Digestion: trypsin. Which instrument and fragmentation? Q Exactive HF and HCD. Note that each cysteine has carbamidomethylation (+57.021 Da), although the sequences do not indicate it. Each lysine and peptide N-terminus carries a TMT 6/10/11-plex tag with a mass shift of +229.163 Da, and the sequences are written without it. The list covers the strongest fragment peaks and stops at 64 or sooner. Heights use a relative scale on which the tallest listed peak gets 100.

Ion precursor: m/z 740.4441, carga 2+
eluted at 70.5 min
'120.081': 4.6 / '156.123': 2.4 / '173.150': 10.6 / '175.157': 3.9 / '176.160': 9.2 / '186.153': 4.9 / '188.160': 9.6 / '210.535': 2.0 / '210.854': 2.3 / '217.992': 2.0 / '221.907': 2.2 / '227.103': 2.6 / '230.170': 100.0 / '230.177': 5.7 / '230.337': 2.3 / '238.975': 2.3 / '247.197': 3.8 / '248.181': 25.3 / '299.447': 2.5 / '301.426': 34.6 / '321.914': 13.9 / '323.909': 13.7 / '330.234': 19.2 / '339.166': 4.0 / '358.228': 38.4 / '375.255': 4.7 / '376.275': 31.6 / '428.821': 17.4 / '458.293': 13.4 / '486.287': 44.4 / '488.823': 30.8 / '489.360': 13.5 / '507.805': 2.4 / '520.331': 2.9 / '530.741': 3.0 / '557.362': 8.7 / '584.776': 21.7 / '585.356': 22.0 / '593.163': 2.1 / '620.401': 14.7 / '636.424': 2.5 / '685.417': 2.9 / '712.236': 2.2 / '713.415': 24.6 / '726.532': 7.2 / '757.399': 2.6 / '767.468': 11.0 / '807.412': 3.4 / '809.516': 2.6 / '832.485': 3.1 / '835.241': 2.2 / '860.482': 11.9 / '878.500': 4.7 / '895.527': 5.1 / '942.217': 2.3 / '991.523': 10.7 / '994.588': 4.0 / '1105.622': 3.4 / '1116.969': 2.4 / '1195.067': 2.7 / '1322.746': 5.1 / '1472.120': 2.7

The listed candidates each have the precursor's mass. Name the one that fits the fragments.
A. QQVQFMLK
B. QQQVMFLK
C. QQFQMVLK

A = QQVQFMLK.

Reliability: confident
Matched peaks:
- 230.170: cleaved tag
- 486.287: b2+
- 358.228: b1+
- 376.275: y1+
- 713.415: b4+
- 585.356: b3+
- 330.234: a1+
- 620.401: y3+
- 489.360: y2+
- 458.293: a2+
- 860.482: b5+
- 767.468: y4+
- 991.523: b6+
- 557.362: a3+
- 895.527: y5+
- 878.500: y5-NH3+
- 120.081: imm. F
- 994.588: y6+
- 1105.622: y7-NH3+
- 832.485: a5+
- 685.417: a4+